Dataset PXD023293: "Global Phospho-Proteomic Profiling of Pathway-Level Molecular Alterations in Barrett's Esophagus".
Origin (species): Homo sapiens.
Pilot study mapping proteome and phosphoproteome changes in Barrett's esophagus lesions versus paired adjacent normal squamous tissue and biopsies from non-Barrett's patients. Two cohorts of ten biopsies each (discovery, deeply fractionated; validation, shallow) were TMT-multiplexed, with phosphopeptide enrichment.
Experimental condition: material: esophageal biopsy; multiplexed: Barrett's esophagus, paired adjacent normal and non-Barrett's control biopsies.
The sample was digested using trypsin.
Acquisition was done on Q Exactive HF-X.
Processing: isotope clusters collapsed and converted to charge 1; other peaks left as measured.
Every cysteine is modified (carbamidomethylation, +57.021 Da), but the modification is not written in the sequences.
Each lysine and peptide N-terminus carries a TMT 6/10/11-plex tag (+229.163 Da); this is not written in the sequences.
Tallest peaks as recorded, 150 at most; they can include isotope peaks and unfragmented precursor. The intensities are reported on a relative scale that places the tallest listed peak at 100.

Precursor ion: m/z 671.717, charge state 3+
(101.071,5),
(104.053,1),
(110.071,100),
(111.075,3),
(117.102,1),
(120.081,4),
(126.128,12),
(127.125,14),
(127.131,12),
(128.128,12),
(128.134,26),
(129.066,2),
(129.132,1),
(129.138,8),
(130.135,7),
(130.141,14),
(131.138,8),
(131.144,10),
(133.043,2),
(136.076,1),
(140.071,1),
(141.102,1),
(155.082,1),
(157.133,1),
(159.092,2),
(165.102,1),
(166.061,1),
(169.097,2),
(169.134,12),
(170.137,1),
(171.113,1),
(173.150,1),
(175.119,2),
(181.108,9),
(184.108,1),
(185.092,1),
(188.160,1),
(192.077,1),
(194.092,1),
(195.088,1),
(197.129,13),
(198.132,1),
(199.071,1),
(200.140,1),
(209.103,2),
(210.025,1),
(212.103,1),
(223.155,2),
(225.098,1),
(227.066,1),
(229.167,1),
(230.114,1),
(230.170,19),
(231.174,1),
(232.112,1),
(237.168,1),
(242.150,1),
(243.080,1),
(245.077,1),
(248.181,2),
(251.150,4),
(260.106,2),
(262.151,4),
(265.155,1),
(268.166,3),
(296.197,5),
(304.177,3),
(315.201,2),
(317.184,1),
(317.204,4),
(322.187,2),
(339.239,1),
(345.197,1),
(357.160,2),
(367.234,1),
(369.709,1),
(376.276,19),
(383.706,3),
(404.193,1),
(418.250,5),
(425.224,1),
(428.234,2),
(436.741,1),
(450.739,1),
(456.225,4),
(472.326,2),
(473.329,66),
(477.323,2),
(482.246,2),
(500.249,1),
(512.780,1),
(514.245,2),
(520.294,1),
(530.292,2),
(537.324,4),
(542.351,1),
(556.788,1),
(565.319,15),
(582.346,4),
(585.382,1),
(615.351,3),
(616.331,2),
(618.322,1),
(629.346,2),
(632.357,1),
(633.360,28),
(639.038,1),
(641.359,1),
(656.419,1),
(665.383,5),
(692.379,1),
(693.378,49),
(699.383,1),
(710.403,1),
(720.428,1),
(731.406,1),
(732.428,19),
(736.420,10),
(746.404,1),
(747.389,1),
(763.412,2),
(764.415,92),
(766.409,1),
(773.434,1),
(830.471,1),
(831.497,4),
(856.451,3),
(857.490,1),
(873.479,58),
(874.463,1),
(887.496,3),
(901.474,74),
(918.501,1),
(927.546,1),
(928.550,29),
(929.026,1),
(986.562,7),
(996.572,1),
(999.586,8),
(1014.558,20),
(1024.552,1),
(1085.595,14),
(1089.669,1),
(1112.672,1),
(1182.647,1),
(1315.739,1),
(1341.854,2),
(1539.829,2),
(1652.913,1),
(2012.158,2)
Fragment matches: 101.071 (immonium Q), 110.071 (immonium H), 111.075 (immonium H M+1), 120.081 (immonium F), 126.128 (reporter), 127.125 (reporter), 127.131 (reporter), 128.128 (reporter), 128.134 (reporter), 129.132 (reporter), 129.138 (reporter), 130.135 (reporter), 130.141 (reporter), 131.138 (reporter), 131.144 (reporter), 133.043 (immonium C(cam)), 141.102 (int. AP-CO), 169.097 (int. AP), 169.134 (int. PV-CO), 170.137 (int. PV-CO M+1), 181.108 (int. AH-CO), 197.129 (int. PV), 198.132 (int. PV M+1), 209.103 (int. AH), 223.155 (int. HL-CO), 230.170 (cleaved tag), 231.174 (cleaved tag M+1), 232.112 (int. VC-CO), 237.168 (y2^2), 251.150 (int. HL), 260.106 (int. VC), 268.166 (int. APV), 296.197 (int. PVV), 317.184 (y3^2), 317.204 (b1), 322.187 (int. AHL), 357.160 (int. VCP), 367.234 (int. APVV), 376.276 (y1), 418.250 (b2), 456.225 (int. PVVC), 473.329 (y2), 537.324 (a3), 565.319 (b3), 615.351 (y3-H2O), 616.331 (y3-NH3), 632.357 (b10-H2O^2), 633.360 (y3), 641.359 (b10^2), 665.383 (a4), 693.378 (b4), 732.428 (y4), 736.420 (a5), 746.404 (b5-H2O), 747.389 (b5-NH3), 764.415 (b5), 831.497 (y5), 873.479 (a6), 901.474 (b6), 928.550 (y6), 986.562 (a7), 999.586 (y7), 1014.558 (b7), 1085.595 (b8), 1112.672 (y8), 1182.647 (b9)
Top hit: STFQAHLAPVVCPK
Assignment confidence: near certain
Modifications: only the fixed ones
Chemical formula: C86[13C]8H151N21[15N]2O23S
Cleavages seen: 13 of 13